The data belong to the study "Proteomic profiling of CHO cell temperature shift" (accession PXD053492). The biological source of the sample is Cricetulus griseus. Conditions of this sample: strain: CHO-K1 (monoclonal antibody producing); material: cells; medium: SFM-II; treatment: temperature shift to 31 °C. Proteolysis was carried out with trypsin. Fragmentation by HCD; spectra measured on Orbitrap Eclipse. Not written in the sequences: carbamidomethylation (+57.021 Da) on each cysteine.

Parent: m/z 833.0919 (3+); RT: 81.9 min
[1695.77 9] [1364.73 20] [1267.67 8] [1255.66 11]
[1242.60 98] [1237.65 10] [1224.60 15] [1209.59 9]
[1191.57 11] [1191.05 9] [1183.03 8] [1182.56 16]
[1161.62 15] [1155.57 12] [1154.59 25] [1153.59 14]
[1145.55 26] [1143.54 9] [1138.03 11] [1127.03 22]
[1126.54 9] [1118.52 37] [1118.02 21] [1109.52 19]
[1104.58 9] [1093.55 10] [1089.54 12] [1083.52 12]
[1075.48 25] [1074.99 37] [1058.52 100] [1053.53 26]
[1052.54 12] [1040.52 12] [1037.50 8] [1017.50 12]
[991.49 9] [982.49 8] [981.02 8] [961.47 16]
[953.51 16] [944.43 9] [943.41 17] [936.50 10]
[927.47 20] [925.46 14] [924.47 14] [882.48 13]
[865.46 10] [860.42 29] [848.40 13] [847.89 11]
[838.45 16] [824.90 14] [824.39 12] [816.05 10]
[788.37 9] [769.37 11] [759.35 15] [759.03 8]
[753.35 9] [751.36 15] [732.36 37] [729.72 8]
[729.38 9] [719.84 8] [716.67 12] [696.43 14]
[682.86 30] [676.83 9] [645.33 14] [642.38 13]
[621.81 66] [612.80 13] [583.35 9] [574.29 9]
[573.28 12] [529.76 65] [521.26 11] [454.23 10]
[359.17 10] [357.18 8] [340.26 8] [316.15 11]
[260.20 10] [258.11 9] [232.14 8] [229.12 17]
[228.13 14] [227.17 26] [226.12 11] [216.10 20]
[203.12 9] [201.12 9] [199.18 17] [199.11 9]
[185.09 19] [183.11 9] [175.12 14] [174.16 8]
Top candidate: ILLENLGEASSQPSPTQSAQEAAR
Probability correct: 90%
Modifications: none | Bond coverage: 14 of 23 | Precursor neutral mass: 2496.254 Da
Identified fragments: 175.12 (y1), 185.09 (int. PS), 199.11 (int. PT), 199.18 (a2), 216.10 (int. SQ), 226.12 (int. QP), 227.17 (b2), 228.13 (int. NL), 258.11 (int. QE), 340.26 (b3), 357.18 (int. LEN), 521.26 (y10-NH3++), 529.76 (y10++), 573.28 (y11++), 574.29 (y5), 583.35 (b5), 612.80 (y12-H2O++), 621.81 (y12++), 645.33 (y6), 676.83 (y13-H2O++), 696.43 (b6), 732.36 (y7), 860.42 (y8), 865.46 (b8-NH3), 882.48 (b8), 936.50 (b9-NH3), 944.43 (y9-NH3), 961.47 (y9), 1040.52 (y10-H2O), 1058.52 (y10), 1127.03 (y22-H2O++), 1145.55 (y11), 1224.60 (y12-H2O), 1237.65 (b12-H2O), 1242.60 (y12), 1255.66 (b12)